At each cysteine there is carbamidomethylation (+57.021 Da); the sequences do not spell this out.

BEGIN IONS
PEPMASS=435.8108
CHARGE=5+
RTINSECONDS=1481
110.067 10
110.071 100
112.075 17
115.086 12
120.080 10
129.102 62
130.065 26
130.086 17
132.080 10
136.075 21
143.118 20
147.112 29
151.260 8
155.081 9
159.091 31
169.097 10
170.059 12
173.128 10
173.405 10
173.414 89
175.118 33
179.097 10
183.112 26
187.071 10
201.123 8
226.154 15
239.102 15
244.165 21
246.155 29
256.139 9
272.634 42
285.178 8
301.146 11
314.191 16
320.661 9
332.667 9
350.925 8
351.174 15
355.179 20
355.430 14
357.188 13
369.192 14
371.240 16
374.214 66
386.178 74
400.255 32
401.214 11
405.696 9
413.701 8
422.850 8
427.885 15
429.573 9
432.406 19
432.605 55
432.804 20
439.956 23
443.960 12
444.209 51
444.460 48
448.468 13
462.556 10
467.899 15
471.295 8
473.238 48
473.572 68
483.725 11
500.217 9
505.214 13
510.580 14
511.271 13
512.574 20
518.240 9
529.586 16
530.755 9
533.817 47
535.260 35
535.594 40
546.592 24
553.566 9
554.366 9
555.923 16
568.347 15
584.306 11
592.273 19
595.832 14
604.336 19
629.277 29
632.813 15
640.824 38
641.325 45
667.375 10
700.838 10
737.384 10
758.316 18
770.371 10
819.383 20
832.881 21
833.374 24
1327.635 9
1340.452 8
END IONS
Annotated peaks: immonium H = 110.071, immonium W = 159.091, y1 = 175.118, y3-NH3 2+ = 179.097, y2 = 246.155, y4 2+ = 256.139, y5 2+ = 320.661, y3-NH3 = 357.188, y3 = 374.214, b4 = 386.178, prec-NH3 5+ = 432.406, y11 3+ = 473.238, y11 3+ isotope = 473.572, b9 2+ = 505.214, y4 = 511.271, b13 3+ = 512.574, y13 3+ = 535.260, y13 3+ isotope = 535.594, b6 = 629.277, y10 2+ = 640.824, y10 2+ isotope = 641.325, y11-NH3 2+ = 700.838, b7 = 758.316, b14 2+ = 832.881
Plausible peptides:
- GGRDWGEHNQRLEEHQAR, 0.99
Modifications: none; Chemical formula: C89H135N35O30; Theoretical neutral mass: 2174.0114 Da; Share of listed intensity explained: 37%; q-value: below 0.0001; From protein: Scaffold attachment factor B2 (SAFB2, Q14151); Location: 843-860; Neutral mass: 2174.018 Da

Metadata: Organism(s): Homo sapiens. Digestion protease: trypsin. MS2 spectra: HCD, acquired on Orbitrap Fusion.